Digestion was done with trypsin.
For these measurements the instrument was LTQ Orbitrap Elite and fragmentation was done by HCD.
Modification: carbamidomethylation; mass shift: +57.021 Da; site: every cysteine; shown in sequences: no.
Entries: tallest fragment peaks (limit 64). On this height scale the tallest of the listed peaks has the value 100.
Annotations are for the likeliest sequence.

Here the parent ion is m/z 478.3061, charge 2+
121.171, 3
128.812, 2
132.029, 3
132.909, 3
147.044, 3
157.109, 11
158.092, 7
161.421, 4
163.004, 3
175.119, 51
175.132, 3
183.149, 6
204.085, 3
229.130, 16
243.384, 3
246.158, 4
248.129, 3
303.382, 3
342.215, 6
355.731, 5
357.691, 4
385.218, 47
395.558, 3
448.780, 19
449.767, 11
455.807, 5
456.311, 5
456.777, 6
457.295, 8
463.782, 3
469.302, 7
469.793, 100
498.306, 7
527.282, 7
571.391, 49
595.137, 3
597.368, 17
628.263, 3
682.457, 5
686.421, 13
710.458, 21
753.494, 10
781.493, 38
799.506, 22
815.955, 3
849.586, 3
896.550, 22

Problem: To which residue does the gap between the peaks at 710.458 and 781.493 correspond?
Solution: The gap comes to 71.035. The residue that fits is alanine (A), residue mass 71.037.

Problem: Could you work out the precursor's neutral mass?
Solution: Multiplying (m/z − 1.00728) by 2 gives a neutral mass of 954.598 Da.

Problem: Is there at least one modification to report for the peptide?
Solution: No.

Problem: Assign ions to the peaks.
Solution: {"y1": 175.119, "y2": 246.158, "y5": 571.391, "y6": 686.421, "y7": 799.506, "b3": 385.218, "b4": 498.306, "b5": 597.368, "b6": 710.458, "b6²⁺": 355.731, "b7": 781.493, "y1-H2O": 157.109, "y1-NH3": 158.092, "y2-NH3": 229.130, "y3-NH3": 342.215, "a6": 682.457, "a7": 753.494, "parent-H2O²⁺": 469.302, "parent-NH3²⁺": 469.793}

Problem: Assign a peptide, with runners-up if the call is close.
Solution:
1. RIDLVLAR | secure

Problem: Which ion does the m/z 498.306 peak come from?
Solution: The peak at m/z 498.306 is assigned to b4, which represents the first 4 residues (RIDL), charge 1+.

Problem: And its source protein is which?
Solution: Pre-mRNA-splicing factor cwf26 (cwf26, O94417), residues 164 to 171.

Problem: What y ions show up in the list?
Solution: y1, y2, y5, y6 and y7.

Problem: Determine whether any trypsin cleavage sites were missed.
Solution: Yes, 1; the enzyme did not cut after R1.